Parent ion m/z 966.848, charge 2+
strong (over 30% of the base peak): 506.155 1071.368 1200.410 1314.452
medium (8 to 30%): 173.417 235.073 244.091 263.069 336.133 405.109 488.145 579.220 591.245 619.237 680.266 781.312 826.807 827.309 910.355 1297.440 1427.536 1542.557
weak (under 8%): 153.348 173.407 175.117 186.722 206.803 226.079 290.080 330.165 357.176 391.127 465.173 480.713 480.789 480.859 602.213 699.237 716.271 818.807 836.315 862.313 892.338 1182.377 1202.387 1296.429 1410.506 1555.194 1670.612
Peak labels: 175.12 [y1+ +R] | 336.13 [y2+ +C(+58.01)] | 465.17 [y3+ +E] | 579.22 [y4+ +N] | 680.27 [y5+ +T] | 781.31 [y6+ +T] | 910.36 [y7+ +E] | 1071.37 [y8+ +C(+58.01)] | 1200.41 [y9+ +E] | 1314.45 [y10+ +N] | 1427.54 [y11+ +I] | 1542.56 [y12+ +D] | 1670.61 [y13+ +Q] | 263.07 [b2+ +TC(+58.01)] | 391.13 [b3+ +Q] | 506.16 [b4+ +D] | 619.24 [b5+ +I] | 862.31 [b7+ +NE] | 892.34 [y7-H2O+] | 1410.51 [y11-NH3+] | 826.81 [y13-H2O++] | 827.31 [y13-NH3++] | 488.15 [b4-H2O+] | 602.21 [b5-NH3+] | 235.07 [a2+] | 591.25 [a5+] | 244.09 [QD internal] | 290.08 [C(+58.01)Q internal] | 357.18 [QDI internal] | 405.11 [C(+58.01)QD internal]
Candidates, best first:
#1 TC(+58.01)QDINEC(+58.01)ETTNEC(+58.01)R (confidence 99%)
Mods: carboxymethylation on C2, carboxymethylation on C8 and carboxymethylation on C14
Formula: C71H113N21O36S3
Matched intensity: 81%
Bond coverage: 13 of 14
Protein's organism: Homo sapiens
Precursor neutral mass: 1931.681 Da

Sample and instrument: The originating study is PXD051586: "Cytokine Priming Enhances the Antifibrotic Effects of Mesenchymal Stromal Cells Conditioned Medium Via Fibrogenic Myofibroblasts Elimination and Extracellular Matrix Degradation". Taxon: Homo sapiens. The study tests whether conditioned medium from human adipose-derived mesenchymal stromal cells promotes fibrosis resolution in vitro, and whether cytokine priming of the cells enhances this effect. The secreted proteome of resting and cytokine-primed stromal cell conditioned medium from four donors was profiled by label-free LC-MS/MS. Conditioned medium concentrated on 3 kDa filters, protein quantified by Bradford, trypsin digestion; label-free LC-MS/MS on Ultimate 3000 HPLC with Orbitrap Fusion; Mascot search against human SwissProt. Sample conditions: strain: adipose-derived mesenchymal stromal cells; material: conditioned medium; treatment: none (resting); extract: proteins retained on 3 kDa filter. Enzyme: trypsin. Spectra from Orbitrap Fusion.